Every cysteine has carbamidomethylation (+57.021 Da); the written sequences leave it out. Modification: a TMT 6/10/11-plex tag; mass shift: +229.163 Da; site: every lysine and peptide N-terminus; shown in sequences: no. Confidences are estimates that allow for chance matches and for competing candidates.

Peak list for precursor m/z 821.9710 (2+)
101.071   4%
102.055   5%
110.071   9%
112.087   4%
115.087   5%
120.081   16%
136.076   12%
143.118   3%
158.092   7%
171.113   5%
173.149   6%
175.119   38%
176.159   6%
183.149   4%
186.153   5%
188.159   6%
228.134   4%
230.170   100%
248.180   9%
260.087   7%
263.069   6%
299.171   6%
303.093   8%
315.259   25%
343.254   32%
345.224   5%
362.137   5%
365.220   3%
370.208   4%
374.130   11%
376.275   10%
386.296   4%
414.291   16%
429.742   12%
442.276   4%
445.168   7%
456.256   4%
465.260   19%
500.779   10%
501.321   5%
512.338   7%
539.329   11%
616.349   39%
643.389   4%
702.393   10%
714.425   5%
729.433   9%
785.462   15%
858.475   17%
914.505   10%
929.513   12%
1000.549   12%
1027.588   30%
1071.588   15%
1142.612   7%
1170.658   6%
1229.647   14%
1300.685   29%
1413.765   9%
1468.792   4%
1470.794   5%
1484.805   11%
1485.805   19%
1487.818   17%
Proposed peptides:
1. LASDIEAAAVQAVR | 99%
Theoretical neutral mass: 1641.9253 Da | Intensity explained: 64% | Organism: Mus musculus | Observed mass: 1641.927 Da
Assignments:
  101.071 immonium Q
  102.055 immonium E
  112.087 immonium R-NH3
  143.118 int(AV-CO)
  158.092 y1-NH3+
  171.113 int(AV)
  175.119 y1+
  228.134 int(VQ)
  230.170 whole tag
  299.171 int(AVQ)
  315.259 a1+
  343.254 b1+
  345.224 y3+
  370.208 int(AAVQ)
  386.296 a2+
  414.291 b2+
  456.256 y4-NH3+
  501.321 b3+
  616.349 b4+
  643.389 y6+
  714.425 y7+
  729.433 b5+
  785.462 y8+
  858.475 b6+
  914.505 y9+
  929.513 b7+
  1000.549 b8+
  1027.588 y10+
  1071.588 b9+
  1142.612 y11+
  1170.658 b10+
  1229.647 y12+
  1300.685 y13+

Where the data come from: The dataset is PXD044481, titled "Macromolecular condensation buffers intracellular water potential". The sample was obtained from Mus musculus. Sample details: material: primary lung fibroblasts; tmt channels: control, hypoosmotic, hyperosmotic, low temperature, high temperature (duplicates) mixed in one run. Peptides were generated by digestion with trypsin. Spectra were recorded on Q Exactive using HCD fragmentation.